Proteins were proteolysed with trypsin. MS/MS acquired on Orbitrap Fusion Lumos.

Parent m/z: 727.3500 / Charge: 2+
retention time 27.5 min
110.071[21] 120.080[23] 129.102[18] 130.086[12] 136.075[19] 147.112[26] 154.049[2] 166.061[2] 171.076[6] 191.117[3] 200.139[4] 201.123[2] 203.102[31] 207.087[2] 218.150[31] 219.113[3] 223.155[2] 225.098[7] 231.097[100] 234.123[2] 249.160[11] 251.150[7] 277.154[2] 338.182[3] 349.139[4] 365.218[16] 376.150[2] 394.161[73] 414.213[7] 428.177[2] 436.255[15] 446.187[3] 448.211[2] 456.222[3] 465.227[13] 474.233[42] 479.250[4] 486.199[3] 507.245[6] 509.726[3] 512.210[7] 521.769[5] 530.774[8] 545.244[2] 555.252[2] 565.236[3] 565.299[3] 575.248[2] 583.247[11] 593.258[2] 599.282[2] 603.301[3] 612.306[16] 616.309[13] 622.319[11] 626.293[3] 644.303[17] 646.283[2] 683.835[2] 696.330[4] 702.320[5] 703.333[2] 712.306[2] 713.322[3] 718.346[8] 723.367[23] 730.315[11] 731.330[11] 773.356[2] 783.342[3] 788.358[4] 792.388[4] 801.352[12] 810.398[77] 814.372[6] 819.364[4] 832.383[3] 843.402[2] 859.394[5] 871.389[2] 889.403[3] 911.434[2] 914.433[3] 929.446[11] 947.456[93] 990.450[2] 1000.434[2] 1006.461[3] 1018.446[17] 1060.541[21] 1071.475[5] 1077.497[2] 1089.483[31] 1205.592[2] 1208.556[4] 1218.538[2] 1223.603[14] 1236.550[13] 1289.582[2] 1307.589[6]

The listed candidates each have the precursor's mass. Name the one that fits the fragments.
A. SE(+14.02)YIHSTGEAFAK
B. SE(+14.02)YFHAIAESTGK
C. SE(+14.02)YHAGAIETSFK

Answer: A (SE(+14.02)YIHSTGEAFAK). For the b and y ions, the match counts are 28 for A, 9 for B and 11 for C.

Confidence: fairly confident
Assignments: 231.097: b2; 947.456: y9; 810.398: y8; 394.161: b3; 474.233: y9^2; 218.150: y2; 203.102: a2; 1089.483: b10; 147.112: y1; 723.367: y7; 120.080: immonium F; 1060.541: y10; 110.071: immonium H; 136.075: immonium Y; 129.102: y1-H2O; 1018.446: b9; 644.303: b5; 612.306: y11^2; 365.218: y3; 436.255: y4; 1223.603: y11; 616.309: a5; 1236.550: b11; 465.227: y9-H2O^2; 130.086: y1-NH3; 622.319: y6; 249.160: int. YI-CO; 929.446: y9-H2O; 731.330: b6; 530.774: y10^2; 718.346: prec-H2O^2; 225.098: int. HS; 414.213: int. YIH; 251.150: int. IH; 1307.589: b12; 507.245: b4; 814.372: b7-H2O; 1071.475: b10-H2O; 521.769: y10-H2O^2; 200.139: y2-H2O; 1208.556: a11; 479.250: a4; 792.388: y8-H2O; 889.403: b8; 713.322: b6-H2O; 832.383: b7; 219.113: int. AF; 603.301: y11-H2O^2; 509.726: b9^2; 338.182: int. IHS; 565.299: y5; 626.293: b5-H2O; 191.117: int. AF-CO; 990.450: a9; 683.835: y12^2; 545.244: b10^2; 201.123: y2-NH3; 277.154: int. YI; 871.389: b8-H2O; 1205.592: y11-H2O; 376.150: b3-H2O; 1218.538: b11-H2O; 1289.582: b12-H2O; 223.155: int. IH-CO; 1000.434: b9-H2O; 207.087: int. HS-H2O